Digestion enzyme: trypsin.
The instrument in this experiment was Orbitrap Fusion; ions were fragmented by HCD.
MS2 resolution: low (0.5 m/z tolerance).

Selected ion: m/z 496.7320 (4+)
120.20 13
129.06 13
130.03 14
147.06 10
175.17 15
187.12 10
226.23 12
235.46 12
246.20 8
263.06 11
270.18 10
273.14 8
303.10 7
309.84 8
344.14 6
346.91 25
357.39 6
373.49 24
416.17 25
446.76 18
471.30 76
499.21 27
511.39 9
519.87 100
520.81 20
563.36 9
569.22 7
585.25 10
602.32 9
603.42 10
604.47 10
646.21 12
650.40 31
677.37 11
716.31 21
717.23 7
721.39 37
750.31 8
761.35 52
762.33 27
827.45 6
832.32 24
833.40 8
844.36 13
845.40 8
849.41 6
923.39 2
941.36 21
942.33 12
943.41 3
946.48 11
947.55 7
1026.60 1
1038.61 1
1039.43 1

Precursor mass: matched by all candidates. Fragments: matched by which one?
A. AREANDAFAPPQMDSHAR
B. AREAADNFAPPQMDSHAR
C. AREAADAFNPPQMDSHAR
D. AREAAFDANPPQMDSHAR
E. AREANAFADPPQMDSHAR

Result: D, AREAAFDANPPQMDSHAR.

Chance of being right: 0.99
Annotated peaks:
175.17: y1
246.20: y2
585.25: y5
716.31: y6
844.36: y7
941.36: y8
471.30: y8(2+)
519.87: y9(2+)
346.91: y9(3+)
499.21: b5
646.21: b6
761.35: b7
832.32: b8
946.48: b9
827.45: y7-NH3
923.39: y8-H2O
603.42: y11-H2O(2+)
120.20: immonium F
717.23: y6+i
762.33: b7+i
833.40: b8+i
845.40: y7+i
942.33: y8+i
947.55: b9+i